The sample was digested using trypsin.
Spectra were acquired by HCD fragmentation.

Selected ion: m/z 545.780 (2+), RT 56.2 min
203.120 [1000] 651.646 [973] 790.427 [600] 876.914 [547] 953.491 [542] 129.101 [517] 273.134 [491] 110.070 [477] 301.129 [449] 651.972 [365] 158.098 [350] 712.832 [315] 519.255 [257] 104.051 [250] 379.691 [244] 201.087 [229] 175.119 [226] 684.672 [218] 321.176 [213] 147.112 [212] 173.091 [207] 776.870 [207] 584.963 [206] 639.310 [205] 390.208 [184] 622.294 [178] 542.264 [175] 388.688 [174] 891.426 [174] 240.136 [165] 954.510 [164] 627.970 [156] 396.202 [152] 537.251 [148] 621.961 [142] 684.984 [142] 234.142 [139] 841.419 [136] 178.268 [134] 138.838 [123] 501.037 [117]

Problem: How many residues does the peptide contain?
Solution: It contains 9 residues.

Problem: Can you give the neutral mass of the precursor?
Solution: 1089.545 Da, which is the difference m/z − 1.00728 multiplied by 2.

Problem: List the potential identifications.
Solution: HYIQLDSSK [very high, 99%]

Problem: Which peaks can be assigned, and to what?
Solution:
147.112	y1 +K
234.142	y2 +S
321.176	y3 +S
790.427	y7
953.491	y8 +Y
301.129	b2 +HY
542.264	b4 +IQ
129.101	y1-H2O
396.202	b3-H2O
273.134	a2
110.070	immonium H

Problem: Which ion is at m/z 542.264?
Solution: The identity of the m/z 542.264 peak is b4: the first 4 residues (HYIQ), charge 1+.

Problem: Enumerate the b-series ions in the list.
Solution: b2 and b4.

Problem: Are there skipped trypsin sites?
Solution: No missed sites.

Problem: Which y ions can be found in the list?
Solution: y1, y2, y3, y7 and y8.